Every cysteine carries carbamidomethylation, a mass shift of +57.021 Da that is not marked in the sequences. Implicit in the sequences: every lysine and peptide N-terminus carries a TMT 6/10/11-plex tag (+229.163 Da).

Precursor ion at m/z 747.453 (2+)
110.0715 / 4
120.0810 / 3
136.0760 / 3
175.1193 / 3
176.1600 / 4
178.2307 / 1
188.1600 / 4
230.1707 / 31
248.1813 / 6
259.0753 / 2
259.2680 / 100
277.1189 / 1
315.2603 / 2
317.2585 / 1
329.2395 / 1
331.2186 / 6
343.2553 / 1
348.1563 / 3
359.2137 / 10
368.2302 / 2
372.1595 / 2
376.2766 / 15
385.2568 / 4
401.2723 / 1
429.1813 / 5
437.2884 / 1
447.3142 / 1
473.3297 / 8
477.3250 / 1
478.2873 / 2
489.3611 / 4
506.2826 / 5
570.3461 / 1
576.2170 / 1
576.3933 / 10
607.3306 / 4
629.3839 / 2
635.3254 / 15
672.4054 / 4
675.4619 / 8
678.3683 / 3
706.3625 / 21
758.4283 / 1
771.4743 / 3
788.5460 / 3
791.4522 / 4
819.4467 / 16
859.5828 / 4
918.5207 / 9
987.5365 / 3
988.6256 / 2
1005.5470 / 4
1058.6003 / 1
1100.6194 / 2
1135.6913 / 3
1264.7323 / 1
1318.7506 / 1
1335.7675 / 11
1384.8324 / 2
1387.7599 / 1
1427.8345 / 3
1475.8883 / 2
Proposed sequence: EFEAIVSLK
Confidence in the match: 99%
Chemical formula: C64[13C]8H118N12[15N]2O19
Intensity explained: 49%
Backbone bonds with an ion: 8 of 8
Protein's organism: Bacillus subtilis
Peaks accounted for:
* 120.0810 = immonium F
* 230.1707 = whole tag
* 331.2186 = a1
* 348.1563 = int FEA
* 359.2137 = b1
* 376.2766 = y1
* 478.2873 = a2
* 489.3611 = y2
* 506.2826 = b2
* 576.3933 = y3
* 607.3306 = a3
* 635.3254 = b3
* 675.4619 = y4
* 678.3683 = a4
* 706.3625 = b4
* 788.5460 = y5
* 791.4522 = a5
* 819.4467 = b5
* 859.5828 = y6
* 918.5207 = b6
* 987.5365 = b7-H2O
* 988.6256 = y7
* 1005.5470 = b7
* 1100.6194 = b8-H2O
* 1135.6913 = y8

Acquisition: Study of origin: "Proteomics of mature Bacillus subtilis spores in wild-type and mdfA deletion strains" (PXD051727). Taxonomy: Bacillus subtilis PY79. Digestion protease: trypsin. Instrument: Orbitrap Fusion.